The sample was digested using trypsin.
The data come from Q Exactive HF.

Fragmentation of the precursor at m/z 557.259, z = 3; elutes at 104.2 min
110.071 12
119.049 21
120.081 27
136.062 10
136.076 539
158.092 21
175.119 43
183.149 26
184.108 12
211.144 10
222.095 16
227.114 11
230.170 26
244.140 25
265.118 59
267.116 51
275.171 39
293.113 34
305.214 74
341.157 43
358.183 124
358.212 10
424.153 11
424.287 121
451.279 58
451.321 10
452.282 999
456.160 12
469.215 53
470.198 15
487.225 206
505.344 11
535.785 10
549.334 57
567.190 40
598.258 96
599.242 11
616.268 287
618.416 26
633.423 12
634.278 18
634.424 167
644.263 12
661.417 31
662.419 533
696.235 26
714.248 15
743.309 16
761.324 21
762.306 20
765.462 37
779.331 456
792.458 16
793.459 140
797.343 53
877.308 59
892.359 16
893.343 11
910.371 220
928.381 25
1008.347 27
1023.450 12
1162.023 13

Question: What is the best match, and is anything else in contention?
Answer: (tmtpro)-FPLMYEENS(ph)R, probability 0.99

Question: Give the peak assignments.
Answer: 175.12: y1; 456.16: y3; 714.25: y5; 877.31: y6; 1008.35: y7; 452.28: b1; 549.33: b2; 662.42: b3; 793.46: b4; 158.09: y1-17; 244.14: y2-98; 358.18: y3-98; 487.23: y4-98; 567.19: y4-18; 616.27: y5-98; 696.24: y5-18; 779.33: y6-98; 910.37: y7-98; 1023.45: y8-98; 424.29: a1; 634.42: a3; 765.46: a4; 183.15: int. PL-28; 211.14: int. PL; 265.12: int. YE-28; 293.11: int. YE; 424.15: int. MYE; 120.08: imm F; 136.08: imm Y; 305.21: whole tag

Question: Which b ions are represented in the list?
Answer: b1, b2, b3 and b4.

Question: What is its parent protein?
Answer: Secretogranin-2 (Scg2, P10362), residues 168 to 177; it is shared, with other genes numbering 1.